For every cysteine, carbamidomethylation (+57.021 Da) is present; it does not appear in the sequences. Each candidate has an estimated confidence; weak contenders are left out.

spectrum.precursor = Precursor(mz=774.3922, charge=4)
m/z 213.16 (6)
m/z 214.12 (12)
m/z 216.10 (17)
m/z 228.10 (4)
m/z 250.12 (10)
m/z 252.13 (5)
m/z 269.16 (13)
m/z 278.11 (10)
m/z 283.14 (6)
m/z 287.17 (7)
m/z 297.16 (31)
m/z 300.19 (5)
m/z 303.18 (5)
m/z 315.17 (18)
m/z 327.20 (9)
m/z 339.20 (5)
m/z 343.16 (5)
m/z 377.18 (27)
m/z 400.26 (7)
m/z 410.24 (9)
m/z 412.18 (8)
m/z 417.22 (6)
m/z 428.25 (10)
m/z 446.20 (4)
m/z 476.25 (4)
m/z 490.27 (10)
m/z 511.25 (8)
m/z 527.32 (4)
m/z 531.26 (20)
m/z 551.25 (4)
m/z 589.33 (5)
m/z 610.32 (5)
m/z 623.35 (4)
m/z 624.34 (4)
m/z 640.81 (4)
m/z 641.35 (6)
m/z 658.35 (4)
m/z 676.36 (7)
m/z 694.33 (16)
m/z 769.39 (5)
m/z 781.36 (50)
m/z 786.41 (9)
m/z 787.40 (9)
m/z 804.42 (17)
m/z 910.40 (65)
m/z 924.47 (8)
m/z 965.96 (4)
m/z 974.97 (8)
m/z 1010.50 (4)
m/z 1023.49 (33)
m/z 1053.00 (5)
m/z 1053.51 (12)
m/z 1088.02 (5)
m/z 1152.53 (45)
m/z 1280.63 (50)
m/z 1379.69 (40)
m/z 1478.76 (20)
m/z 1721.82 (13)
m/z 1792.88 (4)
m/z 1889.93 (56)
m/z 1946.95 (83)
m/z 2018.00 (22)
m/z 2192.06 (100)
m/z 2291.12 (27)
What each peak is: 303.18 is y3; 417.22 is y4; 531.26 is y5; 694.33 is y6; 781.36 is y7; 910.40 is y8; 1023.49 is y9; 1152.53 is y10; 1280.63 is y11; 640.81 is y11^2; 1379.69 is y12; 1478.76 is y13; 1721.82 is y15; 1792.88 is y16; 1889.93 is y17; 1946.95 is y18; 2018.00 is y19; 1053.00 is y20^2; 2192.06 is y21; 2291.12 is y22; 216.10 is b3; 315.17 is b4; 428.25 is b5; 527.32 is b6; 804.42 is b8; 1088.02 is y21-NH3^2; 297.16 is b4-H2O; 410.24 is b5-H2O; 623.35 is b7-H2O; 624.34 is b7-NH3; 786.41 is b8-H2O; 787.40 is b8-NH3; 287.17 is a4; 400.26 is a5; 214.12 is internal VN; 250.12 is internal NY-CO; 278.11 is internal NY; 283.14 is internal PAN; 300.19 is internal SVI; 327.20 is internal IVN; 343.16 is internal NEV; 377.18 is internal VNY; 412.18 is internal PANE; 476.25 is internal VNYV; 490.27 is internal IVNY; 511.25 is internal PANEV; 610.32 is internal PANEVV
Interpretation: GASVIVNYVSSAGPANEVVKEIESYNNGAR (0.99)
PTMs: none | Backbone bonds with an ion: 23 of 29 | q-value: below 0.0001 | From protein: Putative tetrahydroxynaphthalene reductase (teh, A7DWM4) | Protein positions: 36-65 | Measured neutral mass: 3093.540 Da | Residues whose order the peaks leave open: G1-S3, N7-Y8, N16-E17, G28-R30

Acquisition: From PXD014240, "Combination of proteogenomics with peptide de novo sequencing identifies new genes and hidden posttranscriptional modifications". This sample is of Sordaria macrospora origin. Sample details: strain: R19027 (wild type); genotype: wild type; genome: PRJNA391581; material: mycelium; time: 7 days; medium: BMM liquid medium; method: trypsin digestion, pH 8. Proteins were cut into peptides with trypsin.